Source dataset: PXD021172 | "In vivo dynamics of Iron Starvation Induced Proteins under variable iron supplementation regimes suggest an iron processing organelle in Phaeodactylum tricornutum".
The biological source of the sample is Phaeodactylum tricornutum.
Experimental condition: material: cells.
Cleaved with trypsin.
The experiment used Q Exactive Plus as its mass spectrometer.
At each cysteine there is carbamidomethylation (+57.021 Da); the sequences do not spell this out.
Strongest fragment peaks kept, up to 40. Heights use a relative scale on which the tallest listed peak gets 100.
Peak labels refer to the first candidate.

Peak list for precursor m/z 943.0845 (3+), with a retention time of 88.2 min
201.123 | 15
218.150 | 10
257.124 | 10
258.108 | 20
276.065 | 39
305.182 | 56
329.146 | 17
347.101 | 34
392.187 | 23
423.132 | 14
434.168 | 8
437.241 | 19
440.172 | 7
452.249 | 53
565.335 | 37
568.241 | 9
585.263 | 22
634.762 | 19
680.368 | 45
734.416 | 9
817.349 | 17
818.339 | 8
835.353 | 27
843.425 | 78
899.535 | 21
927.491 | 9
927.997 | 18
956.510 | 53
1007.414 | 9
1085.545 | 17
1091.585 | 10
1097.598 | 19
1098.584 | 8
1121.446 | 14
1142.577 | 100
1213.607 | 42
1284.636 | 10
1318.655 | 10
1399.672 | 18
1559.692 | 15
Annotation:
y2-NH3 201.123
y2 218.150
int QQ 257.124
int DAA 258.108
int CD 276.065
y3 305.182
b4 329.146
int CDA 347.101
int FCD 423.132
int GDNF 434.168
b5-NH3 440.172
y4 452.249
y5 565.335
b6-NH3 568.241
b6 585.263
y6 680.368
b8-H2O 817.349
b8-NH3 818.339
b8 835.353
y7 843.425
y8 956.510
b10 1007.414
y9 1085.545
b11 1121.446
y10 1142.577
y11 1213.607
y12 1284.636
y13 1399.672
y14 1559.692
Peptide call: GVGDQQSYGDNFCDAAGELYDLFSAK, probability 90%
Mods: only the fixed ones; Bond coverage: 18 of 25; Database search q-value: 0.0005; Organism: Phaeodactylum tricornutum; Measured neutral mass: 2826.232 Da; Termini: one end was not made by the enzyme